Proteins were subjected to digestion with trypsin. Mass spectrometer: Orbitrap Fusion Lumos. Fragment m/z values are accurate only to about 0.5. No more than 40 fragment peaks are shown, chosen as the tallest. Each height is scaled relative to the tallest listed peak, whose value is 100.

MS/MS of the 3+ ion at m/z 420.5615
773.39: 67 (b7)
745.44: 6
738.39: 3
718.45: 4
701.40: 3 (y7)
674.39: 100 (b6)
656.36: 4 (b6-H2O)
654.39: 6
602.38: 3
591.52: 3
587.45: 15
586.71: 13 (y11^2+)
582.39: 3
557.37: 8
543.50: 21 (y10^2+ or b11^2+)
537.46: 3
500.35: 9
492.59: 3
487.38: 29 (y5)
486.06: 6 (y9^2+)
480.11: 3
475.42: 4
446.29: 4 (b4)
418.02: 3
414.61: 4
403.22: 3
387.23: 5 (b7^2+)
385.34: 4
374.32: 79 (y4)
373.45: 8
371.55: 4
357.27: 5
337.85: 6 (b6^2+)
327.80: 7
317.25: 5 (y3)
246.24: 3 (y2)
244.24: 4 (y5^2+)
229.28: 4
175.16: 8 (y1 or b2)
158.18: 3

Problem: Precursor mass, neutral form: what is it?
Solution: The calculation (m/z − 1.00728) × 3 returns 1258.663 Da.

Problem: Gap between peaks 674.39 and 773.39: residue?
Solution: The peaks are 99.00 apart, matching valine (V) with residue mass 99.07.

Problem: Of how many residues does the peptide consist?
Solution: Its length is 12 residues.

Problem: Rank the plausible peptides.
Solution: SSDRIDVLGAAR
Certainty: firm, 99%

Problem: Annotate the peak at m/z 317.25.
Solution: m/z 317.25 is identified as y3, representing the last 3 residues (AAR), charge 1+.

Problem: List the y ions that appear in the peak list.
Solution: y2, y3, y4, y5, y7, y9 and y11.

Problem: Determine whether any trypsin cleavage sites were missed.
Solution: The number of missed sites is 1: after R4.

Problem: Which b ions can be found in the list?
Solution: b4, b6 and b7.